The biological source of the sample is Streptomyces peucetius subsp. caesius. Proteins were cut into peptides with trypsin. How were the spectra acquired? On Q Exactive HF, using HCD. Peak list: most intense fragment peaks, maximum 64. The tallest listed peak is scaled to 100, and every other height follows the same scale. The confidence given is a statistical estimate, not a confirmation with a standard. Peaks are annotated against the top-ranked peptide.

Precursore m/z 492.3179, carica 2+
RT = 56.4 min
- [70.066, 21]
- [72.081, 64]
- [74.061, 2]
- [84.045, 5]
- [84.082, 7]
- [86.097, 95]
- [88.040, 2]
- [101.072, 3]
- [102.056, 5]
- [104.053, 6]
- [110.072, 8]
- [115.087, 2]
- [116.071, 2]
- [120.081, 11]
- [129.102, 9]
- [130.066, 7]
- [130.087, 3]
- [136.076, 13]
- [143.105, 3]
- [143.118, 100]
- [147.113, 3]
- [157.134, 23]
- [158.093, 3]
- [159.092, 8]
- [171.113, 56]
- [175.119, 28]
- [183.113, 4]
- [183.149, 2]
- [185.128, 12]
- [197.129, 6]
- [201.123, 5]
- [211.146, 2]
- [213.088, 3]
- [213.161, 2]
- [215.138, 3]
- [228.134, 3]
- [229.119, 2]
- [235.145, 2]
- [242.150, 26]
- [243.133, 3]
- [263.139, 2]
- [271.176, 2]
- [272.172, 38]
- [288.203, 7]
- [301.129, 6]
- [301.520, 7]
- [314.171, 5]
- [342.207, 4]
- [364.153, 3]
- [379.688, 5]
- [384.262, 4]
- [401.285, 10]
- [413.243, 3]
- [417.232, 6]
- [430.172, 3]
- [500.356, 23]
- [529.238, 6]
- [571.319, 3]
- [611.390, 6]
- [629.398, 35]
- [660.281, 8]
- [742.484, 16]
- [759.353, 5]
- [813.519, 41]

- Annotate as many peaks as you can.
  [(175.12, "y1"), (288.20, "y2"), (401.29, "y3"), (500.36, "y4"), (629.40, "y5"), (742.48, "y6"), (813.52, "y7"), (171.11, "b2"), (242.15, "b3"), (158.09, "y1-NH3"), (271.18, "y2-NH3"), (384.26, "y3-NH3"), (611.39, "y5-H2O"), (143.12, "a2"), (157.13, "int AL-CO"), (185.13, "int AL"), (201.12, "int EV-CO"), (213.16, "int VL"), (215.14, "int LE-CO"), (229.12, "int EV"), (243.13, "int LE"), (314.17, "int ALE"), (413.24, "int VALE"), (72.08, "imm. V"), (84.05, "imm. E-H2O"), (86.10, "imm. L/I"), (102.06, "imm. E")]

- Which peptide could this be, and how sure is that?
  #1 AVALEVLLR (confidence 0.99)

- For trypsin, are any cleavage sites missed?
  Zero missed sites.

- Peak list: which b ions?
  b2 and b3.